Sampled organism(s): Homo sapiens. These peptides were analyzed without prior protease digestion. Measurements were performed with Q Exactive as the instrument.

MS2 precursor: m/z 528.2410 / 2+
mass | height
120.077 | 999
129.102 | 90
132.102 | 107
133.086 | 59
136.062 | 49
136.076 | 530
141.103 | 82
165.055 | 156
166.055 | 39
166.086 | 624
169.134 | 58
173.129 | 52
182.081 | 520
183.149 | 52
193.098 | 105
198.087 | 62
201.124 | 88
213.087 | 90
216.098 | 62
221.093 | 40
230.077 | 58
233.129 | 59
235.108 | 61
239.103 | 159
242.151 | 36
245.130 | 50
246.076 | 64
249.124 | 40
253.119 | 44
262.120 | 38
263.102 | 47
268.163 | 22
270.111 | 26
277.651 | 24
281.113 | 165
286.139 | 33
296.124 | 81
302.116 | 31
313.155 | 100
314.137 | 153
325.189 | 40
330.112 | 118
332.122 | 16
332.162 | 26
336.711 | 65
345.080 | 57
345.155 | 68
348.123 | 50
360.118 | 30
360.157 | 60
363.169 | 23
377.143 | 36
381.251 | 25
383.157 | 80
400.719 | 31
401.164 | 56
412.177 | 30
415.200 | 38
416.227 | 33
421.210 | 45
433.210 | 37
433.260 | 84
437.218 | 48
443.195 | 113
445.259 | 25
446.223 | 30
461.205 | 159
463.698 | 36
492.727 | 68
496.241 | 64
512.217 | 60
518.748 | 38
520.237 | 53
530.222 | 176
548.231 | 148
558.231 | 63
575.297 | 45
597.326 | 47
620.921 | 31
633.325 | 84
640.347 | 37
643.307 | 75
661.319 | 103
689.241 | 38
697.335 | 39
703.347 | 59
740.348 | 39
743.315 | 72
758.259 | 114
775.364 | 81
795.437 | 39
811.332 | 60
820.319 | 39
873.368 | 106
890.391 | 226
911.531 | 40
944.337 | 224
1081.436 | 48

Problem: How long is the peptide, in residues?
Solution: 9 amino acid residues.

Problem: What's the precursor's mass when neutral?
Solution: Take the m/z, subtract 1.00728, multiply what remains by 2, and you get 1054.467 Da.

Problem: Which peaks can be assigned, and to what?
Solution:
- 166.09: y1
- 245.13: b2
- 263.10: y2-H2O
- 281.11: y2
- 296.12: internal PDT-H2O
- 314.14: internal PDT
- 332.16: a3
- 360.16: b3
- 377.14: y3-H2O
- 401.16: internal PDTS
- 433.21: a4
- 443.20: b4-H2O
- 461.21: b4
- 520.24: a5
- 530.22: b5-H2O
- 548.23: b5
- 633.33: a6
- 643.31: b6-H2O
- 661.32: b6
- 775.36: b7
- 873.37: b8-NH3
- 890.39: b8

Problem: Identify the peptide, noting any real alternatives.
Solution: FPDTSLNDF
Confidence: 99%